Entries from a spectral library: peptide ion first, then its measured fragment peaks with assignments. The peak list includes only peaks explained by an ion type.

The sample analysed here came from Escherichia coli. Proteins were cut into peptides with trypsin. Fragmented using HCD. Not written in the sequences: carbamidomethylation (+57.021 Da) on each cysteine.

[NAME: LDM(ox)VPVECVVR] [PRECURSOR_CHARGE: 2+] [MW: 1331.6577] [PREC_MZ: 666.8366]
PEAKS
(175.119 54) (y1)
(201.123 29) (a2)
(229.117 49) (b2)
(263.070 89) (int DM(ox))
(312.155 33) (b3-CH4SO)
(376.154 214) (b3)
(429.727 34) (y7²⁺)
(533.284 47) (y4)
(662.330 53) (y5)
(761.393 30) (y6)
(841.417 32) (y7-NH3)
(858.450 1000) (y7)
(957.520 97) (y8)
//
Est. probability: 99%

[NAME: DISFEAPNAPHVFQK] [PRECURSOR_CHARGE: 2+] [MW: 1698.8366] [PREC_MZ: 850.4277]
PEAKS
(120.081 265) (F immonium)
(147.113 71) (y1)
(201.123 613) (a2)
(207.112 379) (int SF-CO)
(212.103 71) (int PN)
(229.118 332) (b2)
(235.110 280) (int SF)
(258.144 63) (y2-NH3)
(277.117 164) (int FE)
(283.140 104) (int APN)
(298.139 385) (b3-H2O)
(316.150 229) (b3)
(334.186 96) (int PHV)
(348.155 70) (int FEA)
(364.150 229) (int SFE)
(422.239 182) (y3)
(445.209 139) (b4-H2O)
(517.251 125) (int PNAPH)
(519.279 147) (y9²⁺)
(521.308 101) (y4)
(592.262 65) (b5)
(609.315 65) (int PHVFQ)
(616.320 215) (int PNAPHV)
(658.367 79) (y5)
(755.420 556) (y6)
(826.458 160) (y7)
(940.501 89) (y8)
(1020.528 102) (y9-NH3)
(1037.552 1000) (y9)
(1108.590 361) (y10)
(1237.633 173) (y11)
(1471.741 69) (y13)
//
Est. probability: 99%